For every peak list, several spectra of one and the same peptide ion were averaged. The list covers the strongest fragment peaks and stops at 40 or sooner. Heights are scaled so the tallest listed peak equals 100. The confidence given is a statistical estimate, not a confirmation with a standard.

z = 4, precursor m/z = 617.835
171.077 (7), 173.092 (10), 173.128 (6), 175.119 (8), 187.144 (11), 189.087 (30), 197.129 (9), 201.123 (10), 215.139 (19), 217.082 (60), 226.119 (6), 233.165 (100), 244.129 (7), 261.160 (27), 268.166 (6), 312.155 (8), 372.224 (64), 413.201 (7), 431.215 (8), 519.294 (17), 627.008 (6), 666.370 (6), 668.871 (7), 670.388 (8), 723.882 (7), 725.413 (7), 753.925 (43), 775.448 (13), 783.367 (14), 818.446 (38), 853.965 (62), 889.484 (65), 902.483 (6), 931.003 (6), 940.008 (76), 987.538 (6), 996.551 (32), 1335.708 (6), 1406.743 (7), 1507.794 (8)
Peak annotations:
372.224	y4
519.294	y5
775.448	y8
668.871	y12(2+)
725.413	y13(2+)
753.925	y14(2+)
818.446	y15(2+)
853.965	y16(2+)
889.484	y17(2+)
940.008	y18(2+)
627.008	y18(3+)
996.551	y19(2+)
261.160	b2
201.123	y2-NH3
931.003	y18-H2O(2+)
987.538	y19-H2O(2+)
233.165	a2
173.092	internal TA
187.144	internal LT-CO
189.087	internal SE-CO
197.129	internal LT-H2O
215.139	internal LT
217.082	internal SE
226.119	internal PGA
244.129	internal TAA
431.215	internal SELT
First choice: FLSELTAAEGLERYLGAKFPGAK (firm)
PTMs: none
Formula: C114H178N28O33
Calculated mass: 2467.3111 Da
Bonds covered: 12 of 22
Source protein: 2-oxoglutarate dehydrogenase E1 component (sucA, P0AFG3)
Location: 203-225
Taxon: Escherichia coli
Residues whose order the peaks leave open: F1-L2, S3-E4, E12-L15, G16-K18, P20-K23

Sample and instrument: The sample derives from Escherichia coli. Spectra were acquired by HCD fragmentation.